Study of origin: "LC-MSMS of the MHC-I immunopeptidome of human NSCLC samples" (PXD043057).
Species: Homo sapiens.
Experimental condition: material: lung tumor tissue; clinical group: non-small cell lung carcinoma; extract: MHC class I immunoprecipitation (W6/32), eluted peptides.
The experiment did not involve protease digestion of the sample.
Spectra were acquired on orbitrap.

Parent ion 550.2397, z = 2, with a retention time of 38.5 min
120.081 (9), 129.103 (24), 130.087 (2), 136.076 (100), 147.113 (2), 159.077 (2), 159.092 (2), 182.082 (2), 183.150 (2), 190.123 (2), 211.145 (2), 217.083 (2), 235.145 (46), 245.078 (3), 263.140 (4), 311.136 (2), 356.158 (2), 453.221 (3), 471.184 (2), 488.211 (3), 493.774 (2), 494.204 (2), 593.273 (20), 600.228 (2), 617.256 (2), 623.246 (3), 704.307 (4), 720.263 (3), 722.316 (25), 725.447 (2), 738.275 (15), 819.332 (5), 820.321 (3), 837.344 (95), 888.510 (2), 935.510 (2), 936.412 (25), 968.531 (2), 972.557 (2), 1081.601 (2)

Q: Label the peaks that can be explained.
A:
mz,ion
593.273,y5
722.316,y6
837.344,y7
936.412,y8
263.140,b2
704.307,y6-H2O
819.332,y7-H2O
820.321,y7-NH3
235.145,a2
217.083,internal ES
245.078,internal DE
488.211,internal DESR
136.076,imm. Y

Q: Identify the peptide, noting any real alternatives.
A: YVDESRECV
Est. probability: 99%

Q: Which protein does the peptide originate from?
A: Integrin beta-2 (ITGB2, P05107), residues 688 to 696.

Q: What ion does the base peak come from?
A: The peak at m/z 136.076 is assigned to imm. Y, which represents the immonium ion of tyrosine.